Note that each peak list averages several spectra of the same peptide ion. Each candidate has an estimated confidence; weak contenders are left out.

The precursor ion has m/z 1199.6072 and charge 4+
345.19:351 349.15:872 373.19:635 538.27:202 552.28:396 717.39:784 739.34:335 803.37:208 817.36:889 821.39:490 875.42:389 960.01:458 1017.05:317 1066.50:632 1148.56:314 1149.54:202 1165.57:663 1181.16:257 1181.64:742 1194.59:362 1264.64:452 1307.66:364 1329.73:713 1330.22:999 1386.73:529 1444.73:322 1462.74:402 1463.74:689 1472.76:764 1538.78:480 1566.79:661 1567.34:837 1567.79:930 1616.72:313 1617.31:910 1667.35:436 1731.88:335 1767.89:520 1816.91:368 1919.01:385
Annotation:
y24++ isotope 1330.22
y30++ 1617.31
internal-FNS 349.15
y6+ 717.39
y27++ 1472.76
y24++ 1329.73
b15+ 1463.74
b12+ 1165.57
y29++ 1566.79
b4-H2O+ 373.19
b11+ 1066.50
y25++ 1386.73
b8-NH3+ 821.39
y17++ 960.01
b13+ 1264.64
y17+ 1919.01
y11+ 1307.66
y10+ 1194.59
b7+ 739.34
b12-NH3+ 1148.56
b5+ 538.27
First choice: GVSFFNSVGGNVVAQVTGMGDNPSLSELIGPVKVMLQAYDEGRLDK
Conf.: strong
Modified residues: none | Matched intensity: 58% | Bonds covered: 15 of 45 | Protein match: ATP synthase gamma chain (atpG, P0ABA6) | Protein positions: 122-167 | Residues whose order the peaks leave open: G1-F5, N6-S7, V8-N11, A14-Q15, G18-M19, G20-D21, P23-I29, G30-M35, Q37-D40, E41-K46

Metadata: The sample was obtained from Escherichia coli. Fragmentation by HCD.